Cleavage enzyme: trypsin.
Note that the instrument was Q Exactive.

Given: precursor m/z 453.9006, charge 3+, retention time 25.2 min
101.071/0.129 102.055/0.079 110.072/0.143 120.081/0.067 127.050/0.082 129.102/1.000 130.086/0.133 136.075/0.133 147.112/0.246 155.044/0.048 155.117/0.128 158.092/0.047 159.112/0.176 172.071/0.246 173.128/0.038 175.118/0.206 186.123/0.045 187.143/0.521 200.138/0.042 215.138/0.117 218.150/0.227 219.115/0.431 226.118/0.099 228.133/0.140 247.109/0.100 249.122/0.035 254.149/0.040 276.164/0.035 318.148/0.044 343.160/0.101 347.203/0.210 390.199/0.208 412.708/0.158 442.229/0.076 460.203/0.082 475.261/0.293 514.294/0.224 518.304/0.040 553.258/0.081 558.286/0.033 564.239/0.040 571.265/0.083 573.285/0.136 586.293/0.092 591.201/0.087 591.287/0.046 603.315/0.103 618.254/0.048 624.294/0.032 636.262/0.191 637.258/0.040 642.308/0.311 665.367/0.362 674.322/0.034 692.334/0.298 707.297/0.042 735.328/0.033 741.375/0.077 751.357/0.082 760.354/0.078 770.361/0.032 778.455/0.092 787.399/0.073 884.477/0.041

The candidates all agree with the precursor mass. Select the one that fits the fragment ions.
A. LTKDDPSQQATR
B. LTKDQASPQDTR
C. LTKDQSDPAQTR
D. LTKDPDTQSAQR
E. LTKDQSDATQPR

Answer: A (LTKDDPSQQATR). Ion types: b and y; matched: 8 for A, 4 for B, 5 for C, 3 for D and 3 for E.

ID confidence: high
Labelled peaks: 175.118 -> y1 +R; 276.164 -> y2 +T; 347.203 -> y3 +A; 475.261 -> y4 +Q; 603.315 -> y5 +Q; 787.399 -> y7 +PS; 215.138 -> b2 +LT; 573.285 -> b5 +KDD; 158.092 -> y1-NH3; 586.293 -> y5-NH3; 187.143 -> a2; 460.203 -> TKDD internal; 101.071 -> immonium Q